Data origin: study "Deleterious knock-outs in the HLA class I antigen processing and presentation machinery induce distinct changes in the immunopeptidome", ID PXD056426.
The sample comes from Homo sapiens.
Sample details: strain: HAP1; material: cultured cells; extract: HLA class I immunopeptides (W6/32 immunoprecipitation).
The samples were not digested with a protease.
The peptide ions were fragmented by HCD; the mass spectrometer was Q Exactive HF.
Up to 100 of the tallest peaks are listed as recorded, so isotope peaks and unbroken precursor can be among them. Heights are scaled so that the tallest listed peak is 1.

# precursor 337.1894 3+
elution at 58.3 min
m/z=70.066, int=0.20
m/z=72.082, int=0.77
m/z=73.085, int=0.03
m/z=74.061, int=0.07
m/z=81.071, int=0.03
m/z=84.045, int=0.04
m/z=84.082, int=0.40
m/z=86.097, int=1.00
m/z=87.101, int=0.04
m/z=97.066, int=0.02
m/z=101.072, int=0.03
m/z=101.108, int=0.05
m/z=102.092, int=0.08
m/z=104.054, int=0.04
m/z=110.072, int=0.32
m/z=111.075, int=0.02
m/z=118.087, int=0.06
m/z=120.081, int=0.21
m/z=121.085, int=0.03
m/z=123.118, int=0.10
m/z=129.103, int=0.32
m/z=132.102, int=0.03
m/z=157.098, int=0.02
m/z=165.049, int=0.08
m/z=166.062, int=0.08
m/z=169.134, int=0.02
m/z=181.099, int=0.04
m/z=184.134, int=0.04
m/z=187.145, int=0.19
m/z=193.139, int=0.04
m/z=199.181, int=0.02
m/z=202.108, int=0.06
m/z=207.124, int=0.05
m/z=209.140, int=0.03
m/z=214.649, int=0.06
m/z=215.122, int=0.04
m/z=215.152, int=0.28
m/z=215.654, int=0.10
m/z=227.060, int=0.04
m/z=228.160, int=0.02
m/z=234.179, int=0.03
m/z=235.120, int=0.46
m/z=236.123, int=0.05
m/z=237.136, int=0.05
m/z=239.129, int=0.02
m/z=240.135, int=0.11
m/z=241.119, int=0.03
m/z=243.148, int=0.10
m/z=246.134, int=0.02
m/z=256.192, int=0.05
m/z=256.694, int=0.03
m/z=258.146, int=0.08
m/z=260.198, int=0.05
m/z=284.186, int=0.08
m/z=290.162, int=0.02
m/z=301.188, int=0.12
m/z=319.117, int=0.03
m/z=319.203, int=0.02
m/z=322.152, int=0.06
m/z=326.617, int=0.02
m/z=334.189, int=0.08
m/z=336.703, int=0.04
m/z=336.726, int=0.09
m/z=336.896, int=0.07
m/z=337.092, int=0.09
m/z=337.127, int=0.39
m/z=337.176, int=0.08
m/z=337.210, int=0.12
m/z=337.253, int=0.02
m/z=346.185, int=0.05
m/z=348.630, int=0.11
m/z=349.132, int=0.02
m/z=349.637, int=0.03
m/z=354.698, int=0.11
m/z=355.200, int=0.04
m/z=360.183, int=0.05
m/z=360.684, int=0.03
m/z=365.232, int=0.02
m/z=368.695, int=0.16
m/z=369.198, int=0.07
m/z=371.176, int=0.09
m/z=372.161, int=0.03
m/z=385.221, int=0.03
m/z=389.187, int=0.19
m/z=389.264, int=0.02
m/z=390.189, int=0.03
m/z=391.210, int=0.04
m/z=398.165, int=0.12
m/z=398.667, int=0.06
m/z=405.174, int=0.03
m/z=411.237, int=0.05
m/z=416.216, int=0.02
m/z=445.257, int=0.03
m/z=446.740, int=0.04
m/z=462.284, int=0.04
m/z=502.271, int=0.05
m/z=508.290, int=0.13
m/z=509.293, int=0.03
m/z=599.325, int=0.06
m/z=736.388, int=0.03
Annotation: 118.087 is y1 +V, 411.237 is y4 +HVG, 508.290 is y5 +P, 258.146 is b2 +KE, 389.187 is b3 +M, 502.271 is b4 +L, 599.325 is b5 +P, 736.388 is b6 +H, 368.695 is b6++, 446.740 is b8++ +VG, 157.098 is y2-H2O, 240.135 is b2-H2O, 241.119 is b2-NH3, 371.176 is b3-H2O, 372.161 is b3-NH3, 360.183 is b6-NH3++, 101.108 is a1, 207.124 is internal PH-CO, 209.140 is internal HV-CO, 235.120 is internal PH, 237.136 is internal HV, 334.189 is internal PHV, 391.210 is internal PHVG, 70.066 is imm. P, 72.082 is imm. V, 84.045 is imm. E-H2O, 84.082 is imm. K-NH3, 86.097 is imm. L/I, 104.054 is imm. M, 110.072 is imm. H, 73.085 is imm. V M+1, 87.101 is imm. L/I M+1, 111.075 is imm. H M+1, 236.123 is internal PH M+1, 360.684 is b6-NH3++ M+1, 369.198 is b6++ M+1, 390.189 is b3 M+1, 509.293 is y5 M+1
Proposed peptide: KEMLPHVGV [99%]
PTMs: none
Elemental formula: C45H76N12O12S
Precursor mass error: +3.7 ppm
Matched intensity: 54%
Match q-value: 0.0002
Source protein: DNA-directed RNA polymerase II subunit RPB2 (POLR2B, P30876)
Position in protein: 345-353
Residues the ladder does not order: K1-E2, V7-G8